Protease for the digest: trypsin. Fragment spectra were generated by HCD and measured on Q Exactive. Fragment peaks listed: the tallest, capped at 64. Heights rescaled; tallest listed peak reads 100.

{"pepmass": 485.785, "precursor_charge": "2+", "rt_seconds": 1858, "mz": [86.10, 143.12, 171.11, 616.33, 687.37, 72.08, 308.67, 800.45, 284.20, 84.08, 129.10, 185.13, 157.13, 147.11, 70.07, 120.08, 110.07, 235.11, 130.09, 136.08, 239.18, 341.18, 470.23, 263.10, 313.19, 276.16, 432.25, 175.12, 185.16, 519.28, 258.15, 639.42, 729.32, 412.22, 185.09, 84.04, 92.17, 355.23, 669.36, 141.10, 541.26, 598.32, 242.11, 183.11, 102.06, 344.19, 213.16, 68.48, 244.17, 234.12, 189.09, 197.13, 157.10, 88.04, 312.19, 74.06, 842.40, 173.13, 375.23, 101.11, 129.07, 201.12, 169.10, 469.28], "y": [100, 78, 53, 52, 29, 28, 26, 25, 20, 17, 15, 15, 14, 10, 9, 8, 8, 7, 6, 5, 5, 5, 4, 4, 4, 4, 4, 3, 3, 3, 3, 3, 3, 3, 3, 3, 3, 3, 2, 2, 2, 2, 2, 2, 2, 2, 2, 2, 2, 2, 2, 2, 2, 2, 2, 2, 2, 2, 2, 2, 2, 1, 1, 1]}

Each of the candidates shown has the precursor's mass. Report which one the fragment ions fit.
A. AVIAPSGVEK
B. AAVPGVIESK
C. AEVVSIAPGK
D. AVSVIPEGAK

Answer: A (AVIAPSGVEK). Tally of matched b and y ions: 13 for A, 1 for B, 1 for C and 4 for D.

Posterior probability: 0.99
Peak assignments: 147.11 = y1 +K, 276.16 = y2 +E, 375.23 = y3 +V, 432.25 = y4 +G, 519.28 = y5 +S, 616.33 = y6 +P, 308.67 = y6(2+), 687.37 = y7 +A, 344.19 = y7(2+), 800.45 = y8 +I, 171.11 = b2 +AV, 284.20 = b3 +I, 355.23 = b4 +A, 129.10 = y1-H2O, 130.09 = y1-NH3, 258.15 = y2-H2O, 598.32 = y6-H2O, 669.36 = y7-H2O, 143.12 = a2, 141.10 = internal-AP-CO, 157.10 = internal-GV, 157.13 = internal-IA-CO, 169.10 = internal-AP, 185.09 = internal-PS, 185.13 = internal-IA, 185.16 = internal-VI-CO, 213.16 = internal-VI, 242.11 = internal-PSG, 341.18 = internal-PSGV, 470.23 = internal-PSGVE, 70.07 = imm. P, 72.08 = imm. V, 84.04 = imm. E-H2O, 84.08 = imm. K-NH3, 86.10 = imm. L/I, 101.11 = imm. K, 102.06 = imm. E